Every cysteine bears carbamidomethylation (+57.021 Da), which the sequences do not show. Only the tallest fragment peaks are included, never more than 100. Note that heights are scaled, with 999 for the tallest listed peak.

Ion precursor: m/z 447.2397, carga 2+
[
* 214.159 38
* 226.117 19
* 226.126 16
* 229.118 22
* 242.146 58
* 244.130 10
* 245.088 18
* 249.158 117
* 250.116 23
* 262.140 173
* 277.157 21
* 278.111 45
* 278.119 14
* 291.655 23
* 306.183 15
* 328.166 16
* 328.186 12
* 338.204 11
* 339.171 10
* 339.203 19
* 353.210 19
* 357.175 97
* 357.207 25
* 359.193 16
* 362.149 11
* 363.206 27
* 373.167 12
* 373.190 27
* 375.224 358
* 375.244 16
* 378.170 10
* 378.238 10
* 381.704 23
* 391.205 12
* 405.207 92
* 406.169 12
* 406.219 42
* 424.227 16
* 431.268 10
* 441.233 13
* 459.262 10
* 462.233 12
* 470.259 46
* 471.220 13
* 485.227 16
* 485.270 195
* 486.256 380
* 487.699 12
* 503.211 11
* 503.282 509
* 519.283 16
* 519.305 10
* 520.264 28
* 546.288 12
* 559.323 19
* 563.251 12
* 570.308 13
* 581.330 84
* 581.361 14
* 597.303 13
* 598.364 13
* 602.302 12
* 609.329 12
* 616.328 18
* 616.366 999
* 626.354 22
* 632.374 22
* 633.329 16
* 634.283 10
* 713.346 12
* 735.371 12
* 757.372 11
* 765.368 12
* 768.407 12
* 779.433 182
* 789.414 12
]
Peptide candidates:
* GGYLQIDK, 99%
Modifications: none; Calculated monoisotopic mass: 892.4654 Da; Precursor mass error: -0.7 ppm; Share of listed intensity explained: 75%; Backbone bonds with an ion: 5 of 7; Organism: Flavobacterium johnsoniae; Order not shown by the fragments: D7-K8
Explained peaks: 616.37 y5, 503.28 y4, 486.26 y4-NH3, 375.22 y3, 485.27 y4-H2O, 779.43 y6, 262.14 y2, 249.16 int. YL-CO, 357.18 int. QID, 470.26 int. LQID, 278.11 b3, 373.19 b4-H2O, 250.12 a3, 381.70 y6-NH3++, 229.12 int. ID, 277.16 int. YL, 462.23 int. GYLQ, 244.13 y2-H2O

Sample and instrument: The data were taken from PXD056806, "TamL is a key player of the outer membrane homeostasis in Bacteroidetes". Sample species: Flavobacterium johnsoniae. Conditions of this sample: medium: CYE medium. The digesting enzyme was trypsin. Run on timsTOF Pro.